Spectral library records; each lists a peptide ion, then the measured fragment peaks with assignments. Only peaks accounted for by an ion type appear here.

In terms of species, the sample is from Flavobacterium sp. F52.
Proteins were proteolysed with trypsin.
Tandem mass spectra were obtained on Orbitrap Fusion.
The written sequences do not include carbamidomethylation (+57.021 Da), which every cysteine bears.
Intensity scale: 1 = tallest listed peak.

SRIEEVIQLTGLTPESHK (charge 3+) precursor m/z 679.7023
242.150,0.08 "int(IQ)"
349.678,0.04 "y6(2+)"
357.696,0.06 "b6(2+)"
371.204,0.04 "y3"
406.220,0.08 "y7(2+)"
414.233,0.13 "b7(2+)"
478.261,0.33 "b8(2+)"
485.254,0.17 "y9(2+)"
534.804,0.14 "b9(2+)"
541.791,0.08 "y10(2+)"
576.321,0.11 "b10-18(2+)"
585.326,0.19 "b10(2+)"
596.817,0.06 "y11-18(2+)"
597.297,0.93 "y5"
604.831,0.12 "b11-18(2+)"
605.822,0.07 "y11(2+)"
613.840,0.06 "b11(2+)"
615.308,0.23 "b5"
662.369,0.06 "y12(2+)"
673.699,0.17 "precursor-18(3+)"
674.032,0.44 "precursor-17(3+)"
681.320,0.04 "y6-17"
686.377,0.05 "a6"
698.343,0.53 "y6"
714.375,1.00 "b6"
720.906,0.14 "b13(2+)"
721.406,0.18 "b13(2+) iso1"
799.464,0.05 "a7"
811.425,0.20 "y7"
827.460,0.73 "b7"
868.449,0.88 "y8"
955.519,0.61 "b8"
969.495,0.54 "y9"
1068.599,0.09 "b9"
1082.578,0.22 "y10"
1226.673,0.05 "b11"
Assignment confidence: firm

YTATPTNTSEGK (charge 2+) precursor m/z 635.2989
247.109,0.06 "b2-18"
265.118,0.05 "b2"
318.145,0.11 "b3-18"
336.156,0.06 "b3"
414.197,0.02 "int(TPTN)"
417.202,0.16 "y8(2+)"
419.191,0.06 "b4-18"
420.207,0.03 "y4"
437.204,0.10 "b4"
458.717,0.03 "y9-18(2+)"
467.726,0.06 "y9(2+)"
494.235,0.02 "y10-18(2+)"
521.253,0.03 "y5"
544.762,0.05 "y11-18(2+)"
626.293,0.25 "precursor-18(2+)"
630.274,0.03 "int(PTNTSE)"
736.342,0.05 "y7"
815.393,0.02 "y8-18"
833.395,1.00 "y8"
916.436,0.02 "y9-18"
934.444,0.23 "y9"
987.469,0.02 "y10-18"
988.452,0.02 "y10-17"
1005.482,0.34 "y10"
1088.511,0.02 "y11-18"
1106.537,0.04 "y11"
Assignment confidence: firm

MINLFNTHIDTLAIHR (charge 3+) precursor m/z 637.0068
217.138,0.13 "a2"
245.133,0.06 "b2"
312.179,0.02 "y2"
359.174,0.20 "b3"
375.203,0.05 "int(NLF)"
425.261,0.04 "y3"
444.262,0.02 "a4"
472.258,0.04 "b4"
489.243,0.02 "int(NLFN)"
496.298,0.09 "y4"
500.223,0.05 "int(FNTH)"
538.304,0.07 "y9(2+)"
580.321,0.02 "y10-17(2+)"
588.829,0.07 "y10(2+)"
593.326,0.03 "y15(3+)"
609.380,0.06 "y5"
631.331,0.03 "precursor-17(3+)"
645.847,0.16 "y11(2+)"
710.428,0.15 "y6"
710.867,0.04 "y12-17(2+)"
719.381,0.46 "y12(2+)"
767.420,0.02 "y13-17(2+)"
767.916,0.03 "y13-17(2+) iso1"
775.921,0.28 "y13(2+)"
808.425,0.02 "y7-17"
823.940,0.04 "y14-18(2+)"
824.435,0.18 "y14-17(2+)"
825.453,0.26 "y7"
832.944,1.00 "y14(2+)"
880.978,0.03 "y15-17(2+)"
889.487,0.21 "y15(2+)"
938.543,0.18 "y8"
1075.601,0.07 "y9"
1176.651,0.02 "y10"
Assignment confidence: firm